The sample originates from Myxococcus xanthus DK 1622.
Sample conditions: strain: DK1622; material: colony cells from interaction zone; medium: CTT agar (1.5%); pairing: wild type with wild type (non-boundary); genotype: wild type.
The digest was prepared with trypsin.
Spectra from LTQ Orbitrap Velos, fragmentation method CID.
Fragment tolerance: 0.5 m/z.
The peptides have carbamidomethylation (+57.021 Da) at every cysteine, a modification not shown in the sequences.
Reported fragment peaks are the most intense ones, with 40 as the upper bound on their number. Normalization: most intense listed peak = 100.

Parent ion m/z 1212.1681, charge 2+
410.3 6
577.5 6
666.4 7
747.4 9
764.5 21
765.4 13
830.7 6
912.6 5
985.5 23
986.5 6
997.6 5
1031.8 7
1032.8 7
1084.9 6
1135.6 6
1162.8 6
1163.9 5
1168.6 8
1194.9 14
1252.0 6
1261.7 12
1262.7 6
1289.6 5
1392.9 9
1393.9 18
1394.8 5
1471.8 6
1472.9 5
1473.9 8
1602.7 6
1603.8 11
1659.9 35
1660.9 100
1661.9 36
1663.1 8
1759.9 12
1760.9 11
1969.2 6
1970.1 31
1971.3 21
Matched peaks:
y10+	1261.7
y11+ +M	1392.9
y14+ +PGI	1659.9
y14++	830.7
y17+ +PIV	1969.2
y17++	985.5
b8+	764.5
b11+ +PGI	1031.8
b12+ +M	1162.8
b15+ +PIT	1473.9
b8-NH3+	747.4
b8+ isotope	765.4
b12+ isotope	1163.9
y10+ isotope	1262.7
Leading candidate: AGINVPIVPGIMPITNYEQIQR (low)
Neutral mass: 2422.322 Da